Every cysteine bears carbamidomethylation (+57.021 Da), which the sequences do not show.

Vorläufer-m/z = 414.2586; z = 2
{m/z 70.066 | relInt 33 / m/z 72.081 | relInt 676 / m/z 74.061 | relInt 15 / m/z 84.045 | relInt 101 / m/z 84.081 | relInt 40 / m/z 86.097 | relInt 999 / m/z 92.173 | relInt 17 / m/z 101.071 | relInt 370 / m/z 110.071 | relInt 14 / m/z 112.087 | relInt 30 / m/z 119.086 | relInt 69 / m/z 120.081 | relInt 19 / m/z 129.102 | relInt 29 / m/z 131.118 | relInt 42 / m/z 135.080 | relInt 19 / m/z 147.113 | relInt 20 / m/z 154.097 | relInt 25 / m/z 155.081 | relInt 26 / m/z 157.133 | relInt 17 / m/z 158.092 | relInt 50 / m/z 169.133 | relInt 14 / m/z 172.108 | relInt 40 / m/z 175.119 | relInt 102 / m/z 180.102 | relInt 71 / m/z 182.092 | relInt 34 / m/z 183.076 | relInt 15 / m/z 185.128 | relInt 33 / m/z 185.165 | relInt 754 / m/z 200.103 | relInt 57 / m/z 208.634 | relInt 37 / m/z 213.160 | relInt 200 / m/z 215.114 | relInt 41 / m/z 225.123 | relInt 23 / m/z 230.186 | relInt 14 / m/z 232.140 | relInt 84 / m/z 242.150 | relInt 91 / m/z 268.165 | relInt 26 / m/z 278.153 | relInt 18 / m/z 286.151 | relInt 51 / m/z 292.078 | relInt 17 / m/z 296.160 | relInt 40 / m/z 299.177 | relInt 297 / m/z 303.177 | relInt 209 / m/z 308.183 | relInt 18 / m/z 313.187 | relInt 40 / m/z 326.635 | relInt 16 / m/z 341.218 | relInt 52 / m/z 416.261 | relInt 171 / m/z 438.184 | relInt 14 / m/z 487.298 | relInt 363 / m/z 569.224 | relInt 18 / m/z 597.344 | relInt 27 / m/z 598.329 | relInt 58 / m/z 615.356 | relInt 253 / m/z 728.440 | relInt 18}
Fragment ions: y1 175.119; y2 232.140; y3 303.177; y4 416.261; y4++ 208.634; y5 487.298; y6 615.356; y6++ 308.183; y7 728.440; b2 213.160; b3 341.218; y1-NH3 158.092; y2-NH3 215.114; y3-NH3 286.151; y6-NH3 598.329; a2 185.165; internal-AI-CO 157.133; internal-QA-CO 172.108; internal-AI 185.128; internal-QA 200.103; internal-LQ 242.150; internal-LQA 313.187; Imm-V 72.081; Imm-Q-NH3 84.045; Imm-L/I 86.097; Imm-Q 101.071; Imm-R-NH3 112.087
Rank 1: VLQAIAGR
ID confidence: 99%
Modified residues: none | Molecular formula: C36H66N12O10 | Calculated mass: 826.5025 Da | Error: +0.2 ppm | Intensity explained: 83% | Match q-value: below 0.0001 | From protein: Exported protein (VSAL_I0430, B6ELQ2) | Residues: 63-70 | Protein's organism: Aliivibrio salmonicida | Measured neutral mass: 826.503 Da

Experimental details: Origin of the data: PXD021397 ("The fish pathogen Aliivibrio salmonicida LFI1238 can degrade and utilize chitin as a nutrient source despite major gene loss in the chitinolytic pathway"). Species sampled: Aliivibrio salmonicida LFI1238. The study tests whether the fish pathogen Aliivibrio salmonicida LFI1238 can degrade and use chitin despite gene decay in its chitinolytic pathway. Proteomics was done on cultures grown on beta-chitin as the sole carbon source, split into supernatant, cell pellet and substrate-bound fractions, to detect the chitinase and lytic polysaccharide monooxygenases. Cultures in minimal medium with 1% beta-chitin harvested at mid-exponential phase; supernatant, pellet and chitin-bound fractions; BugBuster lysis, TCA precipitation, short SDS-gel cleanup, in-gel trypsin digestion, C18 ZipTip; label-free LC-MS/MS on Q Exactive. Experimental condition: strain: LFI1238; medium: minimal medium with 1% beta-chitin as sole carbon source; time: mid-exponential phase. Proteins were proteolysed with trypsin. The measurements used Q Exactive as the mass spectrometer and HCD for fragmentation.